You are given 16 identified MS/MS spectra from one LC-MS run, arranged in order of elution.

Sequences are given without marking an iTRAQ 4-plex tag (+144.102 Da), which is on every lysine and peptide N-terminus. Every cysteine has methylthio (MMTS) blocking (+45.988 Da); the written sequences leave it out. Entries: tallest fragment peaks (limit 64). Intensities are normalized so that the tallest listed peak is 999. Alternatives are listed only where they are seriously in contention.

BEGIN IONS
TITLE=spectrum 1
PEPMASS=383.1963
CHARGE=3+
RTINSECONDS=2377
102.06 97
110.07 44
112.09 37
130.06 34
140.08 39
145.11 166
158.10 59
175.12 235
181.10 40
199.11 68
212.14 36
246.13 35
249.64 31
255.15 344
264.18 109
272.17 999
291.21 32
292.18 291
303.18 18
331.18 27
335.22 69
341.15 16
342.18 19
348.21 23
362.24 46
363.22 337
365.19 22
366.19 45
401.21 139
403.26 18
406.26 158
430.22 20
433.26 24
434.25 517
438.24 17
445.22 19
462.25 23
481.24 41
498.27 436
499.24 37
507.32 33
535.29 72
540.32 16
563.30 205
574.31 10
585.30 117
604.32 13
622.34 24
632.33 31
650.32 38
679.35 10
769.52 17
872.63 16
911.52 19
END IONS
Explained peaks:
175.12,y1 +R
272.17,y2 +P
401.21,y3 +E
498.27,y4 +P
249.64,y4²⁺
585.30,y5 +S
292.18,b1 +F
363.22,b2 +A
434.25,b3 +A
563.30,b4 +E
650.32,b5 +S
255.15,y2-NH3
481.24,y4-NH3
632.33,b5-H2O
264.18,a1
335.22,a2
406.26,a3
622.34,a5
102.06,imm E
Assignment: FAAESPEPR [0.99]

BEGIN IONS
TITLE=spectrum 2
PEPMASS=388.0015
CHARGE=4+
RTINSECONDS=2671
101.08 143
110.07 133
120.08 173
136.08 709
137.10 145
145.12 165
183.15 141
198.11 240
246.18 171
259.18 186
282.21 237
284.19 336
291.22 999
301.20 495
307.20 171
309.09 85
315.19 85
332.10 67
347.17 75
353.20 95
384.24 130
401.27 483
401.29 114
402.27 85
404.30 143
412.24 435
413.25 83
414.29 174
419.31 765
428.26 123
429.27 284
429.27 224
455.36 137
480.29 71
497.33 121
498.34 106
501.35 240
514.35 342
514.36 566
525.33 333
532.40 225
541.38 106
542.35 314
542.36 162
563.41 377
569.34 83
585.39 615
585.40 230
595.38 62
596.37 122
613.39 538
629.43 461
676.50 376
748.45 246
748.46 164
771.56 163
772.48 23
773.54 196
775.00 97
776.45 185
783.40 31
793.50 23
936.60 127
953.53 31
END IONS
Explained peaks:
291.22,y1 +K
563.41,y2 +K
282.21,y2²⁺
676.50,y3 +I
773.54,y4 +P
936.60,y5 +Y
429.27,b2 +RQ
542.35,b3 +L
613.39,b4 +A
307.20,b4²⁺
776.45,b5 +Y
412.24,b2-NH3
525.33,b3-NH3
595.38,b4-H2O
596.37,b4-NH3
401.27,a2
514.36,a3
748.46,a5
775.00,prec²⁺
136.08,imm Y
Assignment: RQLAYPIKK [0.99]

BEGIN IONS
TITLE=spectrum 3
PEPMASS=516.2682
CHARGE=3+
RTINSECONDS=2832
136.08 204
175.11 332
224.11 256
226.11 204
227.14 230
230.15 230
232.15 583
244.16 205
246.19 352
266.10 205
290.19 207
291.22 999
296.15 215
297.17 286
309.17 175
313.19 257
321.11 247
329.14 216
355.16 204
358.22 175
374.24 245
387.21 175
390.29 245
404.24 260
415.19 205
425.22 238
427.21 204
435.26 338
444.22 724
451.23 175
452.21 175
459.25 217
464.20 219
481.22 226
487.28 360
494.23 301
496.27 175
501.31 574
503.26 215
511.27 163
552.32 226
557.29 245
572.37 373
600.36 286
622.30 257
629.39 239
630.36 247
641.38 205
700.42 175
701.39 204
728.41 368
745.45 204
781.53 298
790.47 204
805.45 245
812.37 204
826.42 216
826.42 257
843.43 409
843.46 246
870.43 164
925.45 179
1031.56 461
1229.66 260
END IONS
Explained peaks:
444.22,y4
487.28,b3 +RGE
600.36,b4 +L
728.41,b5 +Q
843.43,b6 +D
826.42,b6-NH3
700.42,a5
Assignment: RGELQDM(ox)IPDGR [0.85]

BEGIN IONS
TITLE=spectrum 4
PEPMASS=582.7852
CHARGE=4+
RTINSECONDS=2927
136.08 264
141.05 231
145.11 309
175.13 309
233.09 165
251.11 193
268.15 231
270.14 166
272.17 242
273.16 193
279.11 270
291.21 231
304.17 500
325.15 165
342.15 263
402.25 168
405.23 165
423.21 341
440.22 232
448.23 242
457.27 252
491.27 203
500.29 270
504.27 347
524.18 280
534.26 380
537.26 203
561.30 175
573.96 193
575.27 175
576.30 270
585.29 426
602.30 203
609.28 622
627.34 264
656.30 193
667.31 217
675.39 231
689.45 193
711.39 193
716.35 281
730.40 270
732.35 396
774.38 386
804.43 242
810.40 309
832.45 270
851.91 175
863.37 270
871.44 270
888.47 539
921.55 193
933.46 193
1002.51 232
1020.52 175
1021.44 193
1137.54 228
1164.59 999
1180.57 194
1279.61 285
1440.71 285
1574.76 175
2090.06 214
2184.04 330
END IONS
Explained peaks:
304.17,y2 +ER
534.26,y4 +TE
888.47,y7 +PTR
1180.57,y9 +YE
1279.61,y10 +V
573.96,y14³⁺
423.21,b2 +YD
609.28,b4 +AD
1440.71,b11
774.38,y6-NH3
871.44,y7-NH3
1574.76,y13-NH3
851.91,y14-NH3²⁺
1164.59,prec²⁺
136.08,imm Y
145.11,cleaved tag
Assignment: YDADQGRVVYEPTRTEER [0.90]

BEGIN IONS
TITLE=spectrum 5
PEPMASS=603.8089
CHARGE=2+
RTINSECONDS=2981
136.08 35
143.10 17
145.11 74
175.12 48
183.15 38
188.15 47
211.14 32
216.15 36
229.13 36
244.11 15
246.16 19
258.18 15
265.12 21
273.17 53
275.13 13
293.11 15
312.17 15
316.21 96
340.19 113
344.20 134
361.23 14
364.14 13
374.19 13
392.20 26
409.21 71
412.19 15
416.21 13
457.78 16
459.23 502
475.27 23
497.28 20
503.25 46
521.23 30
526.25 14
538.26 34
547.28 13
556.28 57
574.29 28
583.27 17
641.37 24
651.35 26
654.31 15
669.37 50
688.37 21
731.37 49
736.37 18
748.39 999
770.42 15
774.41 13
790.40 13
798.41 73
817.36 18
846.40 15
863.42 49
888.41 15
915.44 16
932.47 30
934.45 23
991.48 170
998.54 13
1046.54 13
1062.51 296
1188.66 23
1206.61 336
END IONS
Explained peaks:
175.12,y1 +R
409.21,y3 +YA
538.26,y4 +E
651.35,y5 +I
748.39,y6 +P
863.42,y7 +D
934.45,y8 +A
991.48,y9 +G
216.15,b1 +A
273.17,b2 +G
344.20,b3 +A
459.23,b4 +D
556.28,b5 +P
669.37,b6 +I
798.41,b7 +E
229.13,y2-NH3
521.23,y4-NH3
731.37,y6-NH3
846.40,y7-NH3
188.15,a1
316.21,a3
641.37,a6
1206.61,prec
183.15,PI-CO internal
211.14,PI internal
293.11,EY internal
503.25,PIEY internal
574.29,PIEYA internal
Assignment: AGADPIEYAR [0.99]

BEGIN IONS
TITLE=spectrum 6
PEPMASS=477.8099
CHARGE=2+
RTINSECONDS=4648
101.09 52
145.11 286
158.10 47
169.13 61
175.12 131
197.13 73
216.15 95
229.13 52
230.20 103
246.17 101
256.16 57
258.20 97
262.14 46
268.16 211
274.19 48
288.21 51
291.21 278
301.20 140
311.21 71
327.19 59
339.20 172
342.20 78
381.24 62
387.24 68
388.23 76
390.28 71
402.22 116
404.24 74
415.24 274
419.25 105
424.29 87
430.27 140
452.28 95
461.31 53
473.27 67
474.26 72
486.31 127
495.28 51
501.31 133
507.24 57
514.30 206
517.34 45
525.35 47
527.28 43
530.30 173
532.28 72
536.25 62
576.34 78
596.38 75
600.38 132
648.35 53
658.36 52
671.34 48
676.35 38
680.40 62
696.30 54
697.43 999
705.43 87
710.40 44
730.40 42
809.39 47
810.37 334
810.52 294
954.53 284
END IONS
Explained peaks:
175.12,y1 +R
430.27,y4 +ALA
501.31,y5 +A
600.38,y6 +V
697.43,y7 +P
258.20,b1 +L
525.35,b4 +PVA
596.38,b5 +A
229.13,y2-NH3
680.40,y7-NH3
230.20,a1
268.16,PVA internal
339.20,PVAA internal
452.28,PVAAL internal
Assignment: LPVAALAR [0.99]

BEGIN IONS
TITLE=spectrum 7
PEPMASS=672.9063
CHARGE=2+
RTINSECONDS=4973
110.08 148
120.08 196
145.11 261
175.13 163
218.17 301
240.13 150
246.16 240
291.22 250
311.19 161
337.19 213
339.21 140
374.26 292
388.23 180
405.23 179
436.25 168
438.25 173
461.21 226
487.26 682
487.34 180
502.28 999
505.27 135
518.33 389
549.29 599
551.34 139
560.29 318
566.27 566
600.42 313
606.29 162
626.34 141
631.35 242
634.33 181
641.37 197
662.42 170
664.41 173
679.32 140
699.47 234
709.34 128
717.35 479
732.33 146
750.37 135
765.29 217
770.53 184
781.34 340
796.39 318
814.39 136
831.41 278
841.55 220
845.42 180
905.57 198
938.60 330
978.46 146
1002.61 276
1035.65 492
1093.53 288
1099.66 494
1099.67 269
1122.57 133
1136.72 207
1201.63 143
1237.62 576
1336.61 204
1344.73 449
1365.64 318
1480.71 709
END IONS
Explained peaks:
438.25,y2 +M(ox)K
551.34,y3 +L
664.41,y4 +L
905.57,y7 +AAV
1002.61,y8 +P
1099.67,y9 +P
246.16,b1 +T
487.34,y3-CH4SO
600.42,y4-CH4SO
770.53,y6-CH4SO
145.11,cleaved tag
Assignment: TPPAAVLLM(ox)K [0.90]

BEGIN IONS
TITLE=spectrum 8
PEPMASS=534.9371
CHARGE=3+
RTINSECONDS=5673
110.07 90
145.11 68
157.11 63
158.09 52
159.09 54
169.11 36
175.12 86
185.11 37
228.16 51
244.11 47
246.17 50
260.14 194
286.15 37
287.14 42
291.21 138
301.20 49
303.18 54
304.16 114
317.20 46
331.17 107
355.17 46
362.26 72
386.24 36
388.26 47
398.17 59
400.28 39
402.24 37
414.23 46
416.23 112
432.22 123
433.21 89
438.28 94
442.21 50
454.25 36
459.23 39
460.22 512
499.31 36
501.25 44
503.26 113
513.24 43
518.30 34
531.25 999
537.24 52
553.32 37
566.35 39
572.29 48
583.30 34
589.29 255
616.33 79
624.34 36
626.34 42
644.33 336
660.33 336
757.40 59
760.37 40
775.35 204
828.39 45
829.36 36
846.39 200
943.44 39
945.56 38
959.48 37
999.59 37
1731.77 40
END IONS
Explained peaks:
304.16,y2 +ER
433.21,y3 +E
589.29,y5 +GV
660.33,y6 +A
775.35,y7 +D
846.39,y8 +A
959.48,y9 +L
572.29,y11²⁺ +AL
260.14,b1 +D
331.17,b2 +A
460.22,b3 +E
531.25,b4 +A
644.33,b5 +L
158.09,y1-NH3
286.15,y2-H2O
287.14,y2-NH3
828.39,y8-H2O
829.36,y8-NH3
442.21,b3-H2O
513.24,b4-H2O
626.34,b5-H2O
303.18,a2
432.22,a3
Assignment: DAEALLADAGVEER [0.99]

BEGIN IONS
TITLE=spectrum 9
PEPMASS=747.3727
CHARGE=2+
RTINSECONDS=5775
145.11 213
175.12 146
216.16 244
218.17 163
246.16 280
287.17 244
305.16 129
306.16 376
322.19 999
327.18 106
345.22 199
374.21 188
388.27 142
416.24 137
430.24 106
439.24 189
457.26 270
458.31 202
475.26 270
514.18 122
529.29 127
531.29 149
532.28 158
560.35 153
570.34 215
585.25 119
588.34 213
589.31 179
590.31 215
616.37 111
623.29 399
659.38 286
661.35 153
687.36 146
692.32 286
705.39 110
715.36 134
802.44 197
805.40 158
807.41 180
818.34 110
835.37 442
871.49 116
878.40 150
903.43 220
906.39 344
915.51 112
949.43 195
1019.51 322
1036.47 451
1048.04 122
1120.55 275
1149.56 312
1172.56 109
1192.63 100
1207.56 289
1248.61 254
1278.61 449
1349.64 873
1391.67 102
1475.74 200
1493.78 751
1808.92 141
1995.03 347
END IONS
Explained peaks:
175.12,y1 +R
322.19,y2 +F
623.29,y4 +WD
835.37,y6 +PD
906.39,y7 +A
1019.51,y8 +L
1120.55,y9 +T
1207.56,y10 +S
1278.61,y11 +A
374.21,b3 +AAS
475.26,b4 +T
588.34,b5 +L
659.38,b6 +A
1172.56,b10
305.16,y2-NH3
818.34,y6-NH3
457.26,b4-H2O
570.34,b5-H2O
Assignment: AASTLAPDWDFR [0.99]

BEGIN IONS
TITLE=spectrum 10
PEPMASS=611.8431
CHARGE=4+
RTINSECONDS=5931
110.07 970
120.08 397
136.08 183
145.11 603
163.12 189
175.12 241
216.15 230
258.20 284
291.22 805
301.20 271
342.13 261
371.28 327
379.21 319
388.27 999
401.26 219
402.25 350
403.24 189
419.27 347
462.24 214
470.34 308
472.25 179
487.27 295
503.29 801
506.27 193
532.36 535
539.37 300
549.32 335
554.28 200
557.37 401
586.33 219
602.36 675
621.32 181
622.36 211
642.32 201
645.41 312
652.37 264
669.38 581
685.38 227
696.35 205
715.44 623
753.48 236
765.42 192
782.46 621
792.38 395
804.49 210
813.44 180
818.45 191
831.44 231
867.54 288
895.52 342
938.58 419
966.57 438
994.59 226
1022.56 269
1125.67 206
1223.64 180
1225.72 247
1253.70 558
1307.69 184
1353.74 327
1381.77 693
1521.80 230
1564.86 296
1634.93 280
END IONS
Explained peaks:
175.12,y1 +R
503.29,y5
602.36,y6 +V
715.44,y7 +L
994.59,y10 +AAH
258.20,b1 +I
371.28,b2 +I
470.34,b3 +V
557.37,b4 +S
1521.80,b12
539.37,b4-H2O
867.54,b7-H2O
110.07,imm H
Assignment: IIVSLTNHHQYAAHLVGLSAR [0.99]

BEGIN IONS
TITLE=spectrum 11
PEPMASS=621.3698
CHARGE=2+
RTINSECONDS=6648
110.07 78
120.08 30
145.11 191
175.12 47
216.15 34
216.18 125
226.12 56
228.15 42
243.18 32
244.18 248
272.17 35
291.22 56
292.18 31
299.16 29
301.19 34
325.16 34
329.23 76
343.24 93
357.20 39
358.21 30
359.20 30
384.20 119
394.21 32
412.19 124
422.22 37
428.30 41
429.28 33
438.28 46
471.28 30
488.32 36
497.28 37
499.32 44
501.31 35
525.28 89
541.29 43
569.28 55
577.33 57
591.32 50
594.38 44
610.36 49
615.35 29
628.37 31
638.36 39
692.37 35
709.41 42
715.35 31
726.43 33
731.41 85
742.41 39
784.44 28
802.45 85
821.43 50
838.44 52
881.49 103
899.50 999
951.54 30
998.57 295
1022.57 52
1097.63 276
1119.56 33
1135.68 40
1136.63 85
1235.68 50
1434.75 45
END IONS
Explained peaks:
175.12,y1 +R
488.32,y4 +ILS
731.41,y6 +GW
802.45,y7 +A
899.50,y8 +P
998.57,y9 +V
244.18,b1 +V
343.24,b2 +V
358.21,y3-NH3
784.44,y7-H2O
881.49,y8-H2O
216.18,a1
226.12,PAG internal
412.19,PAGW internal
525.28,PAGWI internal
638.36,PAGWIL internal
Assignment: VVPAGWILSR [0.99]

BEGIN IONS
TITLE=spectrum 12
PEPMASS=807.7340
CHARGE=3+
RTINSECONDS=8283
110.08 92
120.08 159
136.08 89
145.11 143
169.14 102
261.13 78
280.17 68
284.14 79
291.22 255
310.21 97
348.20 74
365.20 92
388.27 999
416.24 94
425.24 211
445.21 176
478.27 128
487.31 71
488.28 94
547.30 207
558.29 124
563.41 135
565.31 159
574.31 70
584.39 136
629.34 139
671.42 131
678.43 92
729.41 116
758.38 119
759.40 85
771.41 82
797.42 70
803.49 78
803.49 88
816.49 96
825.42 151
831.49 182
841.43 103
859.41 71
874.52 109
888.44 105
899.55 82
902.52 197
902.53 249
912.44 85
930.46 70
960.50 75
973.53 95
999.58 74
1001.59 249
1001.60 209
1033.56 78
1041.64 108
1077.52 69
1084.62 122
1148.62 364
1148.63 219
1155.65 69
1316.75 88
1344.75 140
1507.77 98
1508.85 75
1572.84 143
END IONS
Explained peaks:
488.28,y4
759.40,y7 +AAE
888.44,y8 +E
445.21,b3 +GQD
558.29,b4 +I
629.34,b5 +A
758.38,b6 +E
859.41,b7 +T
930.46,b8 +A
1077.52,b9 +F
841.43,b7-H2O
912.44,b8-H2O
120.08,imm F
Assignment: GQDIAETAFQTNLEAAEEIAR [0.90]

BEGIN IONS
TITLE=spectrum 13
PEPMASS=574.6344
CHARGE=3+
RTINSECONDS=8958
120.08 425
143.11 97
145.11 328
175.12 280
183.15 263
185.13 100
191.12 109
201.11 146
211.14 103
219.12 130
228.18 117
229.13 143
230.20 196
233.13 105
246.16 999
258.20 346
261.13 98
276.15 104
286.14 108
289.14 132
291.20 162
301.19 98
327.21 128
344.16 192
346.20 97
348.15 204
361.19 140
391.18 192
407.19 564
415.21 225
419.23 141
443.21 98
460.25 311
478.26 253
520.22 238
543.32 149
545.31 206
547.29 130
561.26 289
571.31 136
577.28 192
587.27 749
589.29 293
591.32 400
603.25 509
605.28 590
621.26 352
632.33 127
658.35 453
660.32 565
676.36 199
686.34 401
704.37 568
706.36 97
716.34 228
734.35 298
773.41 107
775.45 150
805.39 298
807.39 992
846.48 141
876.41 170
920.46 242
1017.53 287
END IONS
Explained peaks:
175.12,y1 +R
591.32,y5
775.45,y7 +AI
846.48,y8 +A
276.15,b1 +M
391.18,b2 +D
520.22,b3 +E
621.26,b4 +T
734.35,b5 +I
805.39,b6 +A
876.41,b7 +A
603.25,b4-H2O
716.34,b5-H2O
Assignment: MDETIAAAAILATMR [0.99]
Apparently also in the isolation window: ICPTVPIFAEVDAR, charge 3, m/z 574.30; its peaks: b2 407.19, y5 589.29, b4 605.28, y6 660.32, y7 807.39, y9 1017.53

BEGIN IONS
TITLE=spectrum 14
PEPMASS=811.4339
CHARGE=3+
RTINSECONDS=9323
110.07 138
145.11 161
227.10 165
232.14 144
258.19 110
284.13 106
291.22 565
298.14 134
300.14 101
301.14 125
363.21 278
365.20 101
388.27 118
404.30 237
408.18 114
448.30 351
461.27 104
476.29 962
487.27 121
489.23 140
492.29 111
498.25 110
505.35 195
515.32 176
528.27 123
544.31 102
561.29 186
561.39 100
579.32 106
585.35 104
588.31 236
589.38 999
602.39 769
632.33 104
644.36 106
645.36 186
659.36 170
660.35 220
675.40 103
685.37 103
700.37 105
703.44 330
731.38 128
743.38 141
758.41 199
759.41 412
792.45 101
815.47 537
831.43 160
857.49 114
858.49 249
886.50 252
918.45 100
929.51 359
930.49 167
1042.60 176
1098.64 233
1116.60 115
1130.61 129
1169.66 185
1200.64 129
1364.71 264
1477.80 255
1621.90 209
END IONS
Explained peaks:
291.22,y1 +K
404.30,y2 +L
505.35,y3 +T
602.39,y4 +P
703.44,y5 +T
363.21,b2 +FA
476.29,b3 +L
589.38,b4 +L
815.47,b6 +PE
886.50,b7 +A
1098.64,y9-H2O
1200.64,y10-NH3
448.30,a3
227.10,PE internal
498.25,PEALS internal
Assignment: FALLPEALSETNGELTPTLK [0.90]

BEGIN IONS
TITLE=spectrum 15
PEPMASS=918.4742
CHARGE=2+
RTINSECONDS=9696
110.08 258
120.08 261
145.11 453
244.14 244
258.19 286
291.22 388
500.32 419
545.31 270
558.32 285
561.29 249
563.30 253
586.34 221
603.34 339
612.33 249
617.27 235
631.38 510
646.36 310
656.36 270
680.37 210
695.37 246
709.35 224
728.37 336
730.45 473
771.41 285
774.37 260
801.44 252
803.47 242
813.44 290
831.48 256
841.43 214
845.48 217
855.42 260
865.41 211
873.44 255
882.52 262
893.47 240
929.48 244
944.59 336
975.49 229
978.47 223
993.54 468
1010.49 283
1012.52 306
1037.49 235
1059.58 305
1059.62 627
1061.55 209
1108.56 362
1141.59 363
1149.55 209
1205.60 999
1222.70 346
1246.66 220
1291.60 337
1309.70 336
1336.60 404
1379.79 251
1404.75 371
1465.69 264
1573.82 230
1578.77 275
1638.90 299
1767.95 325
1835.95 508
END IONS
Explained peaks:
993.54,y9
1108.56,y10 +D
1205.60,y11 +P
1465.69,y13 +EM
1578.77,y14 +L
258.19,b1 +I
500.32,b3 +LE
1835.95,prec
145.11,cleaved tag
Assignment: ILEMPDIALTATCVR [0.90]

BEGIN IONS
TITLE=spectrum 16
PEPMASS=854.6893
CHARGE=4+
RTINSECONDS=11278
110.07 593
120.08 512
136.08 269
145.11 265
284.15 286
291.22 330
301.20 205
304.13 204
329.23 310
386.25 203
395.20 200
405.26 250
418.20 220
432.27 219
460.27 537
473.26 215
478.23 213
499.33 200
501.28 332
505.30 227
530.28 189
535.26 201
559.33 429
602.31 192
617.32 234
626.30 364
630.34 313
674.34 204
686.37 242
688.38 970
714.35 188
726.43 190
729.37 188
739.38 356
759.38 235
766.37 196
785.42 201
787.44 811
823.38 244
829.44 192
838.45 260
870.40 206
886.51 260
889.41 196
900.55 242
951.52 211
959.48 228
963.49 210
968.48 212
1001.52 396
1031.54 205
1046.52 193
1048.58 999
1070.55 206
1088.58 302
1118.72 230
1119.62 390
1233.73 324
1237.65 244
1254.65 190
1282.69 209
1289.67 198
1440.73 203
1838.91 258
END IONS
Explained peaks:
418.20,y4
626.30,y6 +AH
739.38,y7 +I
838.45,y8 +V
951.52,y9 +I
1048.58,y10 +P
1119.62,y11 +A
1282.69,y12 +Y
959.48,y19²⁺
329.23,b2 +LA
460.27,b3 +M
559.33,b4 +V
688.38,b5 +E
787.44,b6 +V
886.51,b7 +V
1088.58,b9 +DS
1070.55,b9-H2O
1254.65,b11-H2O
432.27,a3
110.07,imm H
120.08,imm F
136.08,imm Y
Assignment: LAMVEVVDSPSLLFAGMAGTYAPIVIAHGEGR [0.99]

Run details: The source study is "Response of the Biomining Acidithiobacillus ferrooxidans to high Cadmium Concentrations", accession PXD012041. The biological source of the sample is Acidithiobacillus ferrooxidans ATCC 53993. Conditions of this sample: strain: ATCC 53993; material: cells; itraq mix: control (114), adapted to 100 mM CdSO4 (115), 60 min shock in 75 mM CdSO4 (116). Cleaved with trypsin. Instrument for these spectra: TripleTOF 5600.